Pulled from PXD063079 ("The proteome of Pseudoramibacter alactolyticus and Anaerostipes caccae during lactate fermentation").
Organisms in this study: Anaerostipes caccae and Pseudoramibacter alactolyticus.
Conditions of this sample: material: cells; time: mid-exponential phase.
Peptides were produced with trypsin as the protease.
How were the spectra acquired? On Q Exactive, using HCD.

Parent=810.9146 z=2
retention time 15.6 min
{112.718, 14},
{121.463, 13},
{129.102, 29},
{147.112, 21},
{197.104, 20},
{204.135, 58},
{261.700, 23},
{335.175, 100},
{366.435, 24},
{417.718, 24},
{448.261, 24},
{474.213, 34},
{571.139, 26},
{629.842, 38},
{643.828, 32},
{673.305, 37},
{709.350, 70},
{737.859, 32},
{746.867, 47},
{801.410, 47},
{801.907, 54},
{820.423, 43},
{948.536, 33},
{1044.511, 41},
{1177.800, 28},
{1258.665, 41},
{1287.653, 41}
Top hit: GRMEQAKKDEIMGK [high, 99%]
Elemental formula: C66H117N21O22S2; Calculated monoisotopic mass: 1619.8123 Da; Matched intensity: 65%; Bond coverage: 8 of 13; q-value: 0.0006; Neutral mass: 1619.815 Da; Residues whose order the peaks leave open: G1-E4, Q5-A6, K8-D9
Marked peaks: 335.175 y3 | 709.350 b12²⁺ | 204.135 y2 | 801.907 parent-H2O²⁺ | 801.410 b7 | 820.423 y7 | 1044.511 b9 | 673.305 b6 | 474.213 b4 | 737.859 b13²⁺ | 643.828 b11²⁺ | 129.102 y1-H2O | 448.261 y4 | 147.112 y1 | 197.104 b2-NH3